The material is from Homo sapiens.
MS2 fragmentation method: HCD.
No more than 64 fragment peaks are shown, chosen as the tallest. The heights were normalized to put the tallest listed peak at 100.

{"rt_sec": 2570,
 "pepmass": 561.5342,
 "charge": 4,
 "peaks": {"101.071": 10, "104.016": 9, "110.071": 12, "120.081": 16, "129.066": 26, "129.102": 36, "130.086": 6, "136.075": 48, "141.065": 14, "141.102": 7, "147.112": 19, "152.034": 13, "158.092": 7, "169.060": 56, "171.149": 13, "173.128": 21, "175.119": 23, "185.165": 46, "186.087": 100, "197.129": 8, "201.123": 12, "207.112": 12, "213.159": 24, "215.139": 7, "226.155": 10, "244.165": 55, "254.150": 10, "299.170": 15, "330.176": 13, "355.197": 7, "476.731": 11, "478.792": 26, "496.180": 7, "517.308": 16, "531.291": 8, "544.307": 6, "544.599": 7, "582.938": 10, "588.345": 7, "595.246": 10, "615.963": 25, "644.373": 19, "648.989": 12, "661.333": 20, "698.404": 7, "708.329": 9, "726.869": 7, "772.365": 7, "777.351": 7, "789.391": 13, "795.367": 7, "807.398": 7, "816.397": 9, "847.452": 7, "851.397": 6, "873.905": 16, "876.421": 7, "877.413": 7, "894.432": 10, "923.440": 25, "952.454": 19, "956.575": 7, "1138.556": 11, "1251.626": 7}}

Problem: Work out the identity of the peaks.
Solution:
- y1, 147.11
- y2, 244.17
- y5, 661.33
- y6, 789.39
- y7, 952.45
- y7²⁺, 476.73
- y9, 1138.56
- y13²⁺, 816.40
- y13³⁺, 544.60
- y14²⁺, 873.91
- y14³⁺, 582.94
- y15²⁺, 923.44
- y15³⁺, 615.96
- y16³⁺, 648.99
- b2, 186.09
- b3, 299.17
- y1-H2O, 129.10
- y1-NH3, 130.09
- y2-H2O, 226.16
- y3-H2O, 355.20
- y6-NH3, 772.37
- b2-NH3, 169.06
- a2, 158.09
- int. IS-CO, 173.13
- int. LV-CO, 185.17
- int. IS, 201.12
- int. LV, 213.16
- int. DNHE, 496.18
- immonium Q, 101.07
- immonium H, 110.07
- immonium Y, 136.08

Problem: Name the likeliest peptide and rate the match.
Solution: GQLVVDNHEISVYQC(cam)KEPK [99%]

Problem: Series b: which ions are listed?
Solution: b2 and b3.